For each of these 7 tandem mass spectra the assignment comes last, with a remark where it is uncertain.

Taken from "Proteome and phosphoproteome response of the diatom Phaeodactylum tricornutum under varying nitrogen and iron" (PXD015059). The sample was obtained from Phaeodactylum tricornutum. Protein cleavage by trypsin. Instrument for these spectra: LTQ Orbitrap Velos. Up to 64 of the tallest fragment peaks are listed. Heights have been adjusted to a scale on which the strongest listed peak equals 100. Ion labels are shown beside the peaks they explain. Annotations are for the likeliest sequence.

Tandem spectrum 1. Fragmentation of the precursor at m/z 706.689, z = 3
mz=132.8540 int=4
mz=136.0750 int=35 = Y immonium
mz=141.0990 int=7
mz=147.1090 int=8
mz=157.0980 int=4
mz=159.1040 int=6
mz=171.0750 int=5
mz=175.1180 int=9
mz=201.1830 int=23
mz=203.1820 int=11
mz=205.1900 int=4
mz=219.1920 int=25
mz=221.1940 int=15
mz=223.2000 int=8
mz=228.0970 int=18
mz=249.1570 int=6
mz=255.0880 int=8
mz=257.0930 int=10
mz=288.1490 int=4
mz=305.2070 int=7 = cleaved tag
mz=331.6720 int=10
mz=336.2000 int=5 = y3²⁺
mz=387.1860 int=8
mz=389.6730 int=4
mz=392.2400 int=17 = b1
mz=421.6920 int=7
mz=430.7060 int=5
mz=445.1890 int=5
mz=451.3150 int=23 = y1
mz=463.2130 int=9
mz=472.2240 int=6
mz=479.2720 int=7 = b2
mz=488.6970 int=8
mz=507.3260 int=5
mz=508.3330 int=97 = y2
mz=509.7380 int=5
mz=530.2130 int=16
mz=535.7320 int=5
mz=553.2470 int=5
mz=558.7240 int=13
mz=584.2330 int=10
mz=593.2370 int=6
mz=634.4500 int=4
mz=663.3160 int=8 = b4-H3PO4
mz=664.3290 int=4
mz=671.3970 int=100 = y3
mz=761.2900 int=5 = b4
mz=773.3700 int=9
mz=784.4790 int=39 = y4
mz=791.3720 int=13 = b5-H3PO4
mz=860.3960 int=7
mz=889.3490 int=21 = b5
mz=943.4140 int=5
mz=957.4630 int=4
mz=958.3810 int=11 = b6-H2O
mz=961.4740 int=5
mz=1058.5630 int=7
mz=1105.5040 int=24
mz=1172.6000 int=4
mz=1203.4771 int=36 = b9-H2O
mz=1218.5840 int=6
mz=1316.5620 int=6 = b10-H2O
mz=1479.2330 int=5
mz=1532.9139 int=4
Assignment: [iTRAQ8plex]-SSS[Phospho]DQSTGSLLYGK[iTRAQ8plex]
ID confidence: fairly high, 95%
Competing matches: [iTRAQ8plex]-SS[Phospho]SDQSTGSLLYGK[iTRAQ8plex] - very low, 5%
Bonds covered: 8 of 13; Protein: Uncharacterized protein (PTTT1_LOCUS19871, A0A8J9SUU4); Organism: Phaeodactylum tricornutum; Measured neutral mass: 2117.045 Da

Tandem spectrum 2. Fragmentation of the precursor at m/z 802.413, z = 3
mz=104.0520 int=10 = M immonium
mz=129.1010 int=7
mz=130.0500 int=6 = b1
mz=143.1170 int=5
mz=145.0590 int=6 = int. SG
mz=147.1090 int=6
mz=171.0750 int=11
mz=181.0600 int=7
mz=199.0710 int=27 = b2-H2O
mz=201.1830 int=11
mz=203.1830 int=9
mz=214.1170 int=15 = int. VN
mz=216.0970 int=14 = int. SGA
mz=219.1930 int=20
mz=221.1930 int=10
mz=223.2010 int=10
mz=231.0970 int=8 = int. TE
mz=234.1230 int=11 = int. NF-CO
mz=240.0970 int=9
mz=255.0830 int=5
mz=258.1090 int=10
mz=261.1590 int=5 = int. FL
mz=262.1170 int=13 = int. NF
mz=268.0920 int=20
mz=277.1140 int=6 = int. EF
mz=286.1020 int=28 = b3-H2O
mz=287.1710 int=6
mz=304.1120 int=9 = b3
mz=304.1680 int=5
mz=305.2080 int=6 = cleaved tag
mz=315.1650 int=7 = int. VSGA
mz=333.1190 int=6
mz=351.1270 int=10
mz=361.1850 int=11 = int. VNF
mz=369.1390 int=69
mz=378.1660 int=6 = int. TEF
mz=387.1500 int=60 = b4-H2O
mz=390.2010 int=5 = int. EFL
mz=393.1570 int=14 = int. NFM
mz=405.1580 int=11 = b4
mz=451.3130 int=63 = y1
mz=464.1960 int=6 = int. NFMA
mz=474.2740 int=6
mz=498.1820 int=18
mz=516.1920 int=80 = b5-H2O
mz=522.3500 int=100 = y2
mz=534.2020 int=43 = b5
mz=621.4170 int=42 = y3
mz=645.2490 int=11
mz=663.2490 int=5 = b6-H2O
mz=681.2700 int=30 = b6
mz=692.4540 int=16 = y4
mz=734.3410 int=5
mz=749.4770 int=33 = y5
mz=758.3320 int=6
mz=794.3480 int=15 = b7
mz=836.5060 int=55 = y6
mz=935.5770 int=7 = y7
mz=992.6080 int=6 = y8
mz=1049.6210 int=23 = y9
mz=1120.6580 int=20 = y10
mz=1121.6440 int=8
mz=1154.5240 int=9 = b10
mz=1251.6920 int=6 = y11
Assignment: [Acetyl]-SSSTEFLVNFMAGGVSGAVAK[iTRAQ8plex]
ID confidence: high, 99%
Bonds covered: 17 of 20; Protein: ADP/ATP translocase (PTTT1_LOCUS19544, A0A8J9X2W8); Organism: Phaeodactylum tricornutum; Measured neutral mass: 2404.217 Da

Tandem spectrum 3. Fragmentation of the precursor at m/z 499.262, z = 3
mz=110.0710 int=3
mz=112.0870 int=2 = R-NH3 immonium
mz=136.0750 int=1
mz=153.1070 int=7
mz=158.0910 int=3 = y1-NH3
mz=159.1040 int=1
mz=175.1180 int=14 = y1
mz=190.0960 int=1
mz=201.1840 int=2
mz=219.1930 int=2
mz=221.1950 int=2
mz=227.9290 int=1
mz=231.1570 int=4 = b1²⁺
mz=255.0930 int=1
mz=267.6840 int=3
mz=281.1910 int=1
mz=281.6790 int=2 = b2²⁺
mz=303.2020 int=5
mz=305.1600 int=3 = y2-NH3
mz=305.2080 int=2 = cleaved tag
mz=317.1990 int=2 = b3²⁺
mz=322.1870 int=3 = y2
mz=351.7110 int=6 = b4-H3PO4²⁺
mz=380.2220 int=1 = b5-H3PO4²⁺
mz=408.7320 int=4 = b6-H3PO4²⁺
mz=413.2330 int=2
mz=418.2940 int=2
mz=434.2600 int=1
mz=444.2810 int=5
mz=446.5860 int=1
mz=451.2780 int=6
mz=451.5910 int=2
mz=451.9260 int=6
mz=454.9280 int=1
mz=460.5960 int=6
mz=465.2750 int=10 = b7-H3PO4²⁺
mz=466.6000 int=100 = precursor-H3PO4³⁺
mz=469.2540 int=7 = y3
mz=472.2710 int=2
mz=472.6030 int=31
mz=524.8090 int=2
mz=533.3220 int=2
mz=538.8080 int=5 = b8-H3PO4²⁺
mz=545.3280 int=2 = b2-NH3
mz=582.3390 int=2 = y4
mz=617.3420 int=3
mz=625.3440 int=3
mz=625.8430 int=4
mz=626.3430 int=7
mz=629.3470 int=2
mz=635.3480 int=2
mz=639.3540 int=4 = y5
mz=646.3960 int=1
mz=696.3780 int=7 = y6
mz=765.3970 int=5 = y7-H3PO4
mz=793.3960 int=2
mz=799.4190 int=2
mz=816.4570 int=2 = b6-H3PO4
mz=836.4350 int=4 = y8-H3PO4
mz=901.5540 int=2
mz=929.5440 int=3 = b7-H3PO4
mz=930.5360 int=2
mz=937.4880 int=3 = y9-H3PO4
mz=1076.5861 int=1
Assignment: [iTRAQ8plex]-RTAS[Phospho]GGLFFR
ID confidence: high, 99%
Bonds covered: 9 of 9; Protein: Uncharacterized protein (PTTT1_LOCUS49223, A0A8J9SIF8); Organism: Phaeodactylum tricornutum; Measured neutral mass: 1494.764 Da

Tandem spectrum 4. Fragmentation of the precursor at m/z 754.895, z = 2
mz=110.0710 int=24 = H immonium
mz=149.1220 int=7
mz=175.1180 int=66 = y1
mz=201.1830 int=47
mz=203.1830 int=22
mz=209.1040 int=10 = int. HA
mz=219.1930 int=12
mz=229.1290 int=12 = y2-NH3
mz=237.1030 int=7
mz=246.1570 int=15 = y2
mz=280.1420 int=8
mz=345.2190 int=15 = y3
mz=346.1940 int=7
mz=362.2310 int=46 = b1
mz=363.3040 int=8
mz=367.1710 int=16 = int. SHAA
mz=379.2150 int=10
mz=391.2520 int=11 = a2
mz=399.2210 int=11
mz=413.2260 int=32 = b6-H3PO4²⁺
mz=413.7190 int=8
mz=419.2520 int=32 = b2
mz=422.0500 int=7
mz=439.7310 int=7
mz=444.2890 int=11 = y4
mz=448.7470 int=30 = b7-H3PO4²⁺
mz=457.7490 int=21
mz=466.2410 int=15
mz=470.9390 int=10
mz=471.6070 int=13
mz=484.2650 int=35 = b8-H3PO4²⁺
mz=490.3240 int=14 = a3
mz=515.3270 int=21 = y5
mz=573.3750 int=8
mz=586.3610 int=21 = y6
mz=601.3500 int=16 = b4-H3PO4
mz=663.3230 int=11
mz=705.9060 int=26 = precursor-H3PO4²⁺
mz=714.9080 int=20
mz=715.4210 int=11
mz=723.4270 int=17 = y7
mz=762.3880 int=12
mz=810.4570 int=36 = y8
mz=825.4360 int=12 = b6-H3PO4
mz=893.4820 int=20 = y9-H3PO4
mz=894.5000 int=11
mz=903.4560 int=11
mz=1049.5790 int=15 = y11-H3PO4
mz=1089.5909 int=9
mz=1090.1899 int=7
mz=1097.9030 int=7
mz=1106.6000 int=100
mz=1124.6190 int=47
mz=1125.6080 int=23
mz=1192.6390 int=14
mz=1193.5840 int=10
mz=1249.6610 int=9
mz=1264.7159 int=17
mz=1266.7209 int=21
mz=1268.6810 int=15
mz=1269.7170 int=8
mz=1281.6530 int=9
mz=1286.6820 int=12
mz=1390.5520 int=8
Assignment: [iTRAQ8plex]-GGVT[Phospho]SHAAVVAR
ID confidence: fairly high, 90%
Competing matches: [iTRAQ8plex]-GGVTS[Phospho]HAAVVAR - very low, 10%
Bonds covered: 10 of 11; Protein: pyruvate, phosphate dikinase (PTTT1_LOCUS15500, A0A8J9X186); Organism: Phaeodactylum tricornutum; Measured neutral mass: 1507.775 Da

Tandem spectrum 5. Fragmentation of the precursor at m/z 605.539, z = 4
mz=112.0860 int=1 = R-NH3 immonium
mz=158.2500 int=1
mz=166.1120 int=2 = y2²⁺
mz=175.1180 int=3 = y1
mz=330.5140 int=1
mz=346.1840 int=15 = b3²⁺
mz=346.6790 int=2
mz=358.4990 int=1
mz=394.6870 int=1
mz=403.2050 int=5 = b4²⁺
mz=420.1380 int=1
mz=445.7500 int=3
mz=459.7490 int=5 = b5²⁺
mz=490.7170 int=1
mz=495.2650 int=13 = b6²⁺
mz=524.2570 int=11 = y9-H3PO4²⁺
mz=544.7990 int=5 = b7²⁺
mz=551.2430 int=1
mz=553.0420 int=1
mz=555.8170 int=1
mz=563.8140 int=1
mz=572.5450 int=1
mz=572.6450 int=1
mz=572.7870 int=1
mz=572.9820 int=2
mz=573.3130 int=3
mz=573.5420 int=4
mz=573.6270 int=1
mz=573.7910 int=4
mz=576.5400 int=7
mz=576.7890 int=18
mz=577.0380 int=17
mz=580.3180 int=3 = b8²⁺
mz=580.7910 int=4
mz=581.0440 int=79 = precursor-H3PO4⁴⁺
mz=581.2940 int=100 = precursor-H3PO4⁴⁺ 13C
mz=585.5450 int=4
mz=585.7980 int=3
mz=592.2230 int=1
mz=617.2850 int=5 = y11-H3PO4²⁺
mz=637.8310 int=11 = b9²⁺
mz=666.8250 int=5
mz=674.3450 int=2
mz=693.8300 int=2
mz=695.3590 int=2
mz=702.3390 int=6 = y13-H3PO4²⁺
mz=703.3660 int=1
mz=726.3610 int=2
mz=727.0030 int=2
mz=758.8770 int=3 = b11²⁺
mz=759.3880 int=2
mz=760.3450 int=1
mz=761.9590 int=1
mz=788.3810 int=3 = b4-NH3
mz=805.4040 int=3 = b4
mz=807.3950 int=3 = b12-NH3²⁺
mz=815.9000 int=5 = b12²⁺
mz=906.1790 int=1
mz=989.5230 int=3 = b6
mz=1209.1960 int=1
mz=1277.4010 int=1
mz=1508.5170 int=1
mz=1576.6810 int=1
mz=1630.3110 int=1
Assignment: [iTRAQ8plex]-RDDNIAVADNQNSFGS[Phospho]RR
ID confidence: medium, 70%
Competing matches: [iTRAQ8plex]-RDDNIAVADNQNS[Phospho]FGSRR - very low, 30%
Protein: Uncharacterized protein (PHATRDRAFT_34116, B7FUS5); Organism: Phaeodactylum tricornutum; Measured neutral mass: 2418.127 Da

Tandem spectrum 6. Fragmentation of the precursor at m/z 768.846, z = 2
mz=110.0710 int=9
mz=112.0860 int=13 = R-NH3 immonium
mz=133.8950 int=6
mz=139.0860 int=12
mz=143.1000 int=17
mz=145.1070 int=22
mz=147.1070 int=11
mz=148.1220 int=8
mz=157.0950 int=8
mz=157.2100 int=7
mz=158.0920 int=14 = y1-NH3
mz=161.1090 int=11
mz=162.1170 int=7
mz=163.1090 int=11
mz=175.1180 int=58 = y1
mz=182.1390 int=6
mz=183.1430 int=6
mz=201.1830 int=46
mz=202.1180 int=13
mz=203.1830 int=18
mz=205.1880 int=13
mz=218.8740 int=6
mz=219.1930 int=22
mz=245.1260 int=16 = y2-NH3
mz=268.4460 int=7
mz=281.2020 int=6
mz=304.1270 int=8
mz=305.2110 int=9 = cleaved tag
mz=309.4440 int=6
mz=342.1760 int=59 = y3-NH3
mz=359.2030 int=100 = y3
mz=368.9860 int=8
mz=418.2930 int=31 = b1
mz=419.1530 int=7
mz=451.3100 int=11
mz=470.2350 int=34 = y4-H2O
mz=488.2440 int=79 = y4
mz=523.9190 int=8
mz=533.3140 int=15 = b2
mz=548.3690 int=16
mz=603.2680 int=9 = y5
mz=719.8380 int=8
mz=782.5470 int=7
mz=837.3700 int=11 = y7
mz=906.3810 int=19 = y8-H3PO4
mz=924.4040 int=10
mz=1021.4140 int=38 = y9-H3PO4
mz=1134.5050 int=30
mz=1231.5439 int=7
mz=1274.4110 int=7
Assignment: [iTRAQ8plex]-IDS[Phospho]FSDEPSR
ID confidence: fairly high, 90%
Competing matches: [iTRAQ8plex]-IDSFS[Phospho]DEPSR - very low, 10%
Bonds covered: 7 of 9; Protein: Nucleolar protein 56 (PTTT1_LOCUS44612, A0A8J9X636); Organism: Phaeodactylum tricornutum; Measured neutral mass: 1535.677 Da

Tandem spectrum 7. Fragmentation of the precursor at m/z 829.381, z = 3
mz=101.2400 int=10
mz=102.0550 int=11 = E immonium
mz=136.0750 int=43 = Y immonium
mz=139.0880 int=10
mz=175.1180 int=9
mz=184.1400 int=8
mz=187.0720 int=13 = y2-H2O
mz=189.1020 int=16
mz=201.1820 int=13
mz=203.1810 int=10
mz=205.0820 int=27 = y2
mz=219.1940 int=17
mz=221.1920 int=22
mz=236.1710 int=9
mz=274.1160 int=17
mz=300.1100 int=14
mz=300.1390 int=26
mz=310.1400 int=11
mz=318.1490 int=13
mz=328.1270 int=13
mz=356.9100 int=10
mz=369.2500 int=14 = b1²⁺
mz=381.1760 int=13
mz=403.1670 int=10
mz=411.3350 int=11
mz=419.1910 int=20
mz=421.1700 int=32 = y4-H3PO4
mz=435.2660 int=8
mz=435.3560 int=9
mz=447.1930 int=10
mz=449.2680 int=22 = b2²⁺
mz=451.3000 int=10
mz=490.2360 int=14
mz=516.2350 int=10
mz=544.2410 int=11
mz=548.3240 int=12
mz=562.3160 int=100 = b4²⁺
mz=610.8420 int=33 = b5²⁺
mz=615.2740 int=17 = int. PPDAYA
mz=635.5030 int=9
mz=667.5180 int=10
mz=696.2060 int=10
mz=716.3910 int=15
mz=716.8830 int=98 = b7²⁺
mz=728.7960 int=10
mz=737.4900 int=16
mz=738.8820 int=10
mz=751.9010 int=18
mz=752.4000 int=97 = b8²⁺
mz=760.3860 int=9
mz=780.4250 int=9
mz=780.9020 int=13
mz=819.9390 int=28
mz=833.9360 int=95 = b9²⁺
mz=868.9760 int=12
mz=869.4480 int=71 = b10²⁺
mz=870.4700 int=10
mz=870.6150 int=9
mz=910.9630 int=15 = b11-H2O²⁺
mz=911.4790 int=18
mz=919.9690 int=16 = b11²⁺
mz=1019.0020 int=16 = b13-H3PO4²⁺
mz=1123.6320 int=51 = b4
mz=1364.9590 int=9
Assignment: [iTRAQ8plex]-K[iTRAQ8plex]C[Carbamidomethyl]PEPPDAYATES[Phospho]FGE
ID confidence: fairly high, 95%
Bonds covered: 10 of 15; Protein: Aminotransferase class I/classII large domain-containing protein (PHATRDRAFT_39093, B7G7T4); Organism: Phaeodactylum tricornutum; Measured neutral mass: 2485.121 Da